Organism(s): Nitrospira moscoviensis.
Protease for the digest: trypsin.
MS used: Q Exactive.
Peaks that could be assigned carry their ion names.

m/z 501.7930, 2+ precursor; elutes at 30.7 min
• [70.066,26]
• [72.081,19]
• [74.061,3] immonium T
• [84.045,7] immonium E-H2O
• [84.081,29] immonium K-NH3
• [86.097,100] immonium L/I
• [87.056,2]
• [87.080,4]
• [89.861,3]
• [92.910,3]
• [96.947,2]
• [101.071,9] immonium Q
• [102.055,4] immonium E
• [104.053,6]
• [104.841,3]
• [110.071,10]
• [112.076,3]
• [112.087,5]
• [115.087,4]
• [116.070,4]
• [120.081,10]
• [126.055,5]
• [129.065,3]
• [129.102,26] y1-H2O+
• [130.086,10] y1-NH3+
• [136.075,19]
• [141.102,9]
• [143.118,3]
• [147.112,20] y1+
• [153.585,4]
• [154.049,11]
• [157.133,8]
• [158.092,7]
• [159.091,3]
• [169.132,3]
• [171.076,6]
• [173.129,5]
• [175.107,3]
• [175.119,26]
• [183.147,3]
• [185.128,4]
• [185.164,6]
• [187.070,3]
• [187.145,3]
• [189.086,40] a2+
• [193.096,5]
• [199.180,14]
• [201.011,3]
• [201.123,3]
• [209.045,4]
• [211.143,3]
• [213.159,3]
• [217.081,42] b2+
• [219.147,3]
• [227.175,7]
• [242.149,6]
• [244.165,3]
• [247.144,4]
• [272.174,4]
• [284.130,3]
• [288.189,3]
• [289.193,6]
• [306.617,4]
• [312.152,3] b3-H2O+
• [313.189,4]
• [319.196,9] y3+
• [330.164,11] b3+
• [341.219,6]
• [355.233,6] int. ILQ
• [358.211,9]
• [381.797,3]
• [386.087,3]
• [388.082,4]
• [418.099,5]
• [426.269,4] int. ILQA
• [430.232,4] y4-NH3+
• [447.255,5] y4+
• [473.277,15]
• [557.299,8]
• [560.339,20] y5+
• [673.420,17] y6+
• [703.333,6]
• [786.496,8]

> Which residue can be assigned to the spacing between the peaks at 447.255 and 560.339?
A gap of 113.084 fits leucine or isoleucine (L/I), residue mass 113.084.

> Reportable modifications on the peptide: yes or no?
No reportable modification.

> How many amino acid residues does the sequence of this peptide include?
Length: 9 residues.

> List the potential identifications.
SEIILQATK, very strong, 99%

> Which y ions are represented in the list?
y1, y3, y4, y5 and y6.

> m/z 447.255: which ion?
The ion y4+ gives the peak at m/z 447.255; it corresponds to the last 4 residues (QATK), charge 1+.